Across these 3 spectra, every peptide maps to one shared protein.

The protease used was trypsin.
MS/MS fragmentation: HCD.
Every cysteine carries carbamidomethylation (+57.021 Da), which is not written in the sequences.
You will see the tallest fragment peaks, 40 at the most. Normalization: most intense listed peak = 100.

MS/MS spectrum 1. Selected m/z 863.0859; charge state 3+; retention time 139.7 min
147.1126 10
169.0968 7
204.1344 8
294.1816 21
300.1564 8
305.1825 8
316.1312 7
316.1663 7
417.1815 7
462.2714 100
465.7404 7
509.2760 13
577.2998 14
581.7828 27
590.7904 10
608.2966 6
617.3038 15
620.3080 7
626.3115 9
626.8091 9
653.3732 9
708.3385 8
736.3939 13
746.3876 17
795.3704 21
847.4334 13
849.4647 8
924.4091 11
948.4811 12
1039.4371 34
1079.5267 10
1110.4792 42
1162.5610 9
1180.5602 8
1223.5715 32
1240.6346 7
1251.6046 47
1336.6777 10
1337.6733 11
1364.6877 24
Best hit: VDDRFITTMTAILADESMDPAFK, 99%
Fragment annotation: y1+ at 147.11; y2+ at 294.18; y4+ at 462.27; y5+ at 577.30; y6+ at 708.34; y7+ at 795.37; y8+ at 924.41; y9+ at 1039.44; y10+ at 1110.48; y11+ at 1223.57; b6+ at 746.39; b7+ at 847.43; b8+ at 948.48; b9+ at 1079.53; b10+ at 1180.56; b10++ at 590.79; b11+ at 1251.60; b11++ at 626.31; b12+ at 1364.69; b8-H2O++ at 465.74; b10-H2O+ at 1162.56; b10-H2O++ at 581.78; b11-H2O++ at 617.30; int PA at 169.10; int LAD at 300.16; int PAF at 316.17; b11++ M+1 at 626.81

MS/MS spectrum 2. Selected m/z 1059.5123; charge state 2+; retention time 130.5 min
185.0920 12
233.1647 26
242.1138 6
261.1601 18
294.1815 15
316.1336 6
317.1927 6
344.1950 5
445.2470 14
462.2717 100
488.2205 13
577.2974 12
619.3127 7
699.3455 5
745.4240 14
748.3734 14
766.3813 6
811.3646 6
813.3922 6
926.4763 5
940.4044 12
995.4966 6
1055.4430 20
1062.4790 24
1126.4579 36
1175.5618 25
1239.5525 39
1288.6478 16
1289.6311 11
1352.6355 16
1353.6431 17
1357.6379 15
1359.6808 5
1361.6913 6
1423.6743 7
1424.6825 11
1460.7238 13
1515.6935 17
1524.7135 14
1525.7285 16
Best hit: FITTMTAILADESM[Oxidation]DPAFK, 99%
Fragment annotation: y2+ at 294.18; y4+ at 462.27; y5+ at 577.30; y7+ at 811.36; y8+ at 940.40; y9+ at 1055.44; y10+ at 1126.46; y11+ at 1239.55; y12+ at 1352.64; y13+ at 1423.67; y14+ at 1524.71; b2+ at 261.16; b7+ at 766.38; y10-CH4SO+ at 1062.48; y11-CH4SO+ at 1175.56; y12-CH4SO+ at 1288.65; y13-CH4SO+ at 1359.68; y14-CH4SO+ at 1460.72; b3-H2O+ at 344.20; b4-H2O+ at 445.25; b7-H2O+ at 748.37; b12-H2O+ at 1289.63; a2+ at 233.16; y12+ M+1 at 1353.64; y13+ M+1 at 1424.68; y14+ M+1 at 1525.73

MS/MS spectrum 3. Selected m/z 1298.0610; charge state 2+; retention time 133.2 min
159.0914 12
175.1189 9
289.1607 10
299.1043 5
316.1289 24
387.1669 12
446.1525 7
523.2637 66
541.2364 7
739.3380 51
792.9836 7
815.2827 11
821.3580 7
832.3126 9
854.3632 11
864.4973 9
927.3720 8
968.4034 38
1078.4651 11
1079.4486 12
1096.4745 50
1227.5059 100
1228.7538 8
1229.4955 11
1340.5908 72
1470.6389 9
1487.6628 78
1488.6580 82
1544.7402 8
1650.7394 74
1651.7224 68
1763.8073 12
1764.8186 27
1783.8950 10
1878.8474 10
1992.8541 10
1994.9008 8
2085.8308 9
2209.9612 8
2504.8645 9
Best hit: WEASENDLYFLMQNDTDSFNR, 99%
Fragment annotation: y1+ at 175.12; y2+ at 289.16; y4+ at 523.26; y6+ at 739.34; y7+ at 854.36; y8+ at 968.40; y9+ at 1096.47; y10+ at 1227.51; y11+ at 1340.59; y12+ at 1487.66; y13+ at 1650.74; y14+ at 1763.81; y15+ at 1878.85; b2+ at 316.13; b3+ at 387.17; b7+ at 832.31; y9-H2O+ at 1078.47; y9-NH3+ at 1079.45; y12-NH3+ at 1470.64; b7-NH3+ at 815.28; int SEND at 446.15; imm(W) at 159.09; y12+ M+1 at 1488.66

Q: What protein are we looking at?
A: Aminopeptidase N (pepN, Q6MK88, Bdellovibrio bacteriovorus).

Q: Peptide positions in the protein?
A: WEASENDLYFLMQNDTDSFNR (546-566), VDDRFITTMTAILADESMDPAFK (593-615), FITTMTAILADESMDPAFK (597-615).

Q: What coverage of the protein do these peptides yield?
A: 5%, that is 44 of 873 residues.